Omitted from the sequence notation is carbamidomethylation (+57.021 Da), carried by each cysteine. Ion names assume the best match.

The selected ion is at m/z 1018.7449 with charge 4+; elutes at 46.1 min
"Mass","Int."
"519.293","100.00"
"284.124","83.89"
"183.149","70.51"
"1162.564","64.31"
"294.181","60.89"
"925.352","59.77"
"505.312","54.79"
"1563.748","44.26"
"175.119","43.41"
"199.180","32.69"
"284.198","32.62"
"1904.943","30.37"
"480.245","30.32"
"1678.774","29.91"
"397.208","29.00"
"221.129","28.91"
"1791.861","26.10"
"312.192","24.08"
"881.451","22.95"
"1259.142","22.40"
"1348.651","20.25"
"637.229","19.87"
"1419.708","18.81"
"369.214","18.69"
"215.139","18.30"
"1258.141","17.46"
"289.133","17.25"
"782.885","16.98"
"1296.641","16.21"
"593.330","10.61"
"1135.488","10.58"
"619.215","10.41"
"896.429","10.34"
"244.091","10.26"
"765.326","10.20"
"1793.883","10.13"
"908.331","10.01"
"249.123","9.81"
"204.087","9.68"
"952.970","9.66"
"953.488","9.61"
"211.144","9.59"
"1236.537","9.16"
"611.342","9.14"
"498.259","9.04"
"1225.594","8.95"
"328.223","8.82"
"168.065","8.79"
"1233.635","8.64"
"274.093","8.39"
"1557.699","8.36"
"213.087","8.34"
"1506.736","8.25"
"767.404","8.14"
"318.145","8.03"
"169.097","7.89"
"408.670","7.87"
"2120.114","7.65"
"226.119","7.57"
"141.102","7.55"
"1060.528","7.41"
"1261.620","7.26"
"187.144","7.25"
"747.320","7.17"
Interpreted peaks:
141.102  internal PA-CO
169.097  internal PA
175.119  y1
183.149  internal PI-CO
187.144  internal IT-CO
211.144  internal PI
213.087  internal PD
215.139  internal IT
221.129  internal TF-CO
249.123  internal TF
284.124  internal PAD
289.133  b2
294.181  internal PIT-H2O
312.192  internal PIT
328.223  internal ITI
397.208  internal PADI
498.259  internal PADIT
505.312  y4
611.342  internal PADITI
637.229  internal PDYTC
747.320  b6-H2O
765.326  b6
767.404  y6
881.451  y7
896.429  y17(2+)
908.331  b7-NH3
925.352  b7
952.970  y18(2+)
1135.488  b9
1162.564  y10
1236.537  b10
1258.141  y24(2+)
1261.620  y11
1348.651  y12
1419.708  y13
1506.736  y14
1563.748  y15
1678.774  y16
1791.861  y17
1904.943  y18
Ranked matches:
1. KCPDYTCPITFSSPADITILLDGSASVGSHNFDTTKR, 99%
Chemical formula: C176H275N47O60S2
Theoretical neutral mass: 4070.9354 Da
Matched intensity: 70%
Bond coverage: 19 of 36
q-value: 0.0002
Protein: Collagen alpha-1(VI) chain (COL6A1, P12109)
Location: 814-850
Observed mass: 4070.950 Da

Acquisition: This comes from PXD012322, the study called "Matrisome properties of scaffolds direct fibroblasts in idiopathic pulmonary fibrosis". Species of origin: Homo sapiens. Lyophilized scaffold slices homogenized in 8 M urea, reduced, alkylated, trypsin digested, desalted on C18 or SOLA-SPE; 1 µg peptides on 25 cm EASY-spray column, EASY-nLC 1000, 60 min gradient, Q Exactive Plus top-15 DDA. The sample: clinical group: healthy. Proteins were digested with trypsin. The data were collected using HCD fragmentation.